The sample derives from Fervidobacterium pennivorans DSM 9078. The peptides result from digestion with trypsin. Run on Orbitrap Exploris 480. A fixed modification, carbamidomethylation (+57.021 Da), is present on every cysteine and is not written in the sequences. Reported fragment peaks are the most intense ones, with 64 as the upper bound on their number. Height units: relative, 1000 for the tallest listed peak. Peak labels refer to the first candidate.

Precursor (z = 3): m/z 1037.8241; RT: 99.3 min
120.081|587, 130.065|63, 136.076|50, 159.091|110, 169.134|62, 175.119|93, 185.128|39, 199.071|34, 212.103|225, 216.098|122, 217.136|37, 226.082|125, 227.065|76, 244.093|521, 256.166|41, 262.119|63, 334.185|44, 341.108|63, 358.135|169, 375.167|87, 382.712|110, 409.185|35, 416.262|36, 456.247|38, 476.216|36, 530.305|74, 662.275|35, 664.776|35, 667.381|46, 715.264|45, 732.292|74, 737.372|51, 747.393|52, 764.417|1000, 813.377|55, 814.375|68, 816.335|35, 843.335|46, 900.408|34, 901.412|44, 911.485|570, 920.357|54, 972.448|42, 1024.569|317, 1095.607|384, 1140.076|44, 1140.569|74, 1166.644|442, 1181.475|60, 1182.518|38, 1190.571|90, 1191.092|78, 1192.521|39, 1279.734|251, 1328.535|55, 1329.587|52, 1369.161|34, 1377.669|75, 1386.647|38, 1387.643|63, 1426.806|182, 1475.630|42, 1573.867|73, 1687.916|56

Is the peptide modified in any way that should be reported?
The answer is no.

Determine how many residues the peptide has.
Number of residues: 26.

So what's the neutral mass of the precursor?
From (m/z − 1.00728) × 3 we get 3110.450 Da.

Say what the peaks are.
y1 = 175.12; y3 = 416.26; y4 = 530.31; y5^2+ = 334.19; y6 = 764.42; y6^2+ = 382.71; y7 = 911.49; y7^2+ = 456.25; y8 = 1024.57; y9 = 1095.61; y10 = 1166.64; y11 = 1279.73; y12 = 1426.81; y13 = 1573.87; y14 = 1687.92; y19^2+ = 1140.08; y23^2+ = 1377.67; b2 = 244.09; b3 = 358.14; b6 = 732.29; y6-NH3 = 747.39; y23-NH3^2+ = 1369.16; b2-H2O = 226.08; b2-NH3 = 227.07; b3-NH3 = 341.11; b6-NH3 = 715.26; a2 = 216.10; internal LA = 185.13; internal NP = 212.10; internal LAA = 256.17; internal FN = 262.12; internal PNY = 375.17; internal FNF = 409.19; internal PNYT = 476.22; internal PNYTGE = 662.28; imm F = 120.08; imm Y = 136.08; y19^2+ 13C = 1140.57

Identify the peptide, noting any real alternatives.
NENPNYTGEEEFNFFLAALFPHNQLR
P(correct): 99%

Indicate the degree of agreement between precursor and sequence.
-0.6 ppm, based on a calculated m/z of 1037.8247.

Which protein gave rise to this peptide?
DUF1015 domain-containing protein (Ferpe_0324, H9UAC2), residues 225 to 250.

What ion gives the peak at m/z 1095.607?
The peak at m/z 1095.607 is y9: the last 9 residues (ALFPHNQLR), charge 1+.

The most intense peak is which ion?
It is y6 at m/z 764.417: the last 6 residues (PHNQLR), charge 1+.